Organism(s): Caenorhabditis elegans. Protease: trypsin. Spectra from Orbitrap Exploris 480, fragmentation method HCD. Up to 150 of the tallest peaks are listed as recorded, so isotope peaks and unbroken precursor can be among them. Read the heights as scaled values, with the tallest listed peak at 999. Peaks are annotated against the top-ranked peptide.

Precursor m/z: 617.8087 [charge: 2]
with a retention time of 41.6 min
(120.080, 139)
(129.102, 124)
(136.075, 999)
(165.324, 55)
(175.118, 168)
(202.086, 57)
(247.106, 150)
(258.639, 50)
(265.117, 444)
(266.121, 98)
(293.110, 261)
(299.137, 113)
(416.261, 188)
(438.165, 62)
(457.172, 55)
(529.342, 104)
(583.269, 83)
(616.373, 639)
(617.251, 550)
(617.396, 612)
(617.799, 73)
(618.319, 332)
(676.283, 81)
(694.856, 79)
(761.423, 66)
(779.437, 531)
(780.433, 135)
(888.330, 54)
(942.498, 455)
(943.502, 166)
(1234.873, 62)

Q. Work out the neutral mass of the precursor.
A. Mass (neutral) 1233.603 Da, computed as (m/z − 1.00728) × 2.

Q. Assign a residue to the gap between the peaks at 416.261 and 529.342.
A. The residue matching the gap of 113.081 is leucine or isoleucine (L/I), residue mass 113.084.

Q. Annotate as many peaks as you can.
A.
y1 +R: 175.12
y3 +LQ: 416.26
y4 +I: 529.34
y6 +YS: 779.44
y7 +Y: 942.50
b2 +EY: 293.11
y6-H2O: 761.42
b3-H2O: 438.17
a2: 265.12
imm(Y): 136.08
a2 M+1: 266.12
y6 M+1: 780.43
y7 M+1: 943.50

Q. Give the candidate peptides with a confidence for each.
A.
1) EYYYSILQR, 99%